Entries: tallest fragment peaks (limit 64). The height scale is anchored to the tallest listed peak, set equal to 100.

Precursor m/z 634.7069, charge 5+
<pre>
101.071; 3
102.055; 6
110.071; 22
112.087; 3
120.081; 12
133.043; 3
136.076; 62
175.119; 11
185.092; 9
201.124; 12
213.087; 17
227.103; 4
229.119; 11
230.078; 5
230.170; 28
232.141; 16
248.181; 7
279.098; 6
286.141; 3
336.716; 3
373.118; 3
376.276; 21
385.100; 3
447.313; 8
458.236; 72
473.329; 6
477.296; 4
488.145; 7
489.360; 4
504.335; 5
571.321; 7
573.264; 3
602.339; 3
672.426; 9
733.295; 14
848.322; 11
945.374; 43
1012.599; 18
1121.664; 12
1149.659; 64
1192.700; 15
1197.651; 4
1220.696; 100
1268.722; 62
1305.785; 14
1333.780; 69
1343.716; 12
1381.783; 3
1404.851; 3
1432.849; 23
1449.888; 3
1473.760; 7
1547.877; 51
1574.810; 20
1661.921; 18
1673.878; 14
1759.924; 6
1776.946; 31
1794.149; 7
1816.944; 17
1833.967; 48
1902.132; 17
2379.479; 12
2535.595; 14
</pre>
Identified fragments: 1220.696 [b9], 458.236 [y4], 1333.780 [b10], 1149.659 [b8], 136.076 [immonium Y], 1547.877 [b12], 1833.967 [b15], 945.374 [y8], 1776.946 [b14], 230.170 [intact tag], 1432.849 [b11], 110.071 [immonium H], 1661.921 [b13], 1012.599 [b7], 1816.944 [b15-NH3], 213.087 [int. DP], 232.141 [y2], 1192.700 [a9], 1305.785 [a10], 733.295 [y6], 1121.664 [a8], 175.119 [y1], 848.322 [y7], 185.092 [int. PS], 488.145 [int. DPDC[Carbamidomethyl]], 279.098 [int. YD], 102.055 [immonium E], 1759.924 [b14-NH3], 230.078 [int. DN], 227.103 [int. PE], 1404.851 [a11], 133.043 [immonium C(cam)], 573.264 [y5], 602.339 [b9-NH3²⁺], 373.118 [int. PDC[Carbamidomethyl]], 112.087 [immonium R-NH3], 286.141 [int. DGL]
Peptide call: [TMT6plex]-TLVRPSEHALVDNDGLYDPDC[Carbamidomethyl]DPEGR
Assignment confidence: firm
Modifications: a TMT 6/10/11-plex tag on the N-terminus and carbamidomethylation on C21 | Elemental formula: C131[13C]4H210N37[15N]O48S | Monoisotopic mass: 3168.4985 Da | Precursor error: -0.1 ppm | Explained intensity: 74% | Cleavages seen: 16 of 25 | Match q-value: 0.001 | Protein: Tumor-associated calcium signal transducer 2 (TACSTD2, P09758) | Residues: 88-113 | Protein's organism: Homo sapiens | Residues whose order the peaks leave open: T1-E7, L16-D18, P23-E24

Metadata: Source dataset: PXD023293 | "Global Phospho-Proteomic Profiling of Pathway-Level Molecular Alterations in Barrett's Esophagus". Taxon: Homo sapiens. The sample: material: esophageal biopsy; multiplexed: Barrett's esophagus, paired adjacent normal and non-Barrett's control biopsies. For digestion, trypsin was used. Run on Q Exactive HF-X. Processing: isotope clusters collapsed and converted to charge 1; other peaks left as measured.